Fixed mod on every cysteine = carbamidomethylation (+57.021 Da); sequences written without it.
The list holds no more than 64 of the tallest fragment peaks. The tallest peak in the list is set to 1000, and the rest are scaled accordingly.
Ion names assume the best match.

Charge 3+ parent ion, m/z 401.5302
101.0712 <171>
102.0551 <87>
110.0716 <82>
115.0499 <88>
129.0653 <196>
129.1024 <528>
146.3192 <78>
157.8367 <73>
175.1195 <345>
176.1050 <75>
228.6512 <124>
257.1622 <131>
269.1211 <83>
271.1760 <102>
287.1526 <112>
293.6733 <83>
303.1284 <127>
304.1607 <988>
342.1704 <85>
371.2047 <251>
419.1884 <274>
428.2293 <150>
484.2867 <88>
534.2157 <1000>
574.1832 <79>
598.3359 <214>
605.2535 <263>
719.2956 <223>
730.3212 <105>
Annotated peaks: 175.1195 = y1 +R, 304.1607 = y2 +E, 419.1884 = y3 +D, 534.2157 = y4 +N[+0.9840], 605.2535 = y5 +A, 303.1284 = y5++, 719.2956 = y7 +GG, 371.2047 = b5, 484.2867 = b6 +L, 598.3359 = b8 +GG, 101.0712 = int. GA-CO, 115.0499 = int. GG, 129.0653 = int. GA, 102.0551 = imm E
Candidates:
1) GKGGALGGAN[+0.9840]DER (confidence 0.98)
Modifications: deamidation on N10
Precursor error: +0.0 ppm
Bonds covered: 7 of 12
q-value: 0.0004
Organism: Saccharomyces cerevisiae
Stretches of unproven order: G1-A5

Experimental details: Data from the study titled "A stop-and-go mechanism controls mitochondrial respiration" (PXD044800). organism=Saccharomyces cerevisiae. Sample conditions: material: mitochondria. Enzyme: trypsin. Recorded on Orbitrap Exploris 480.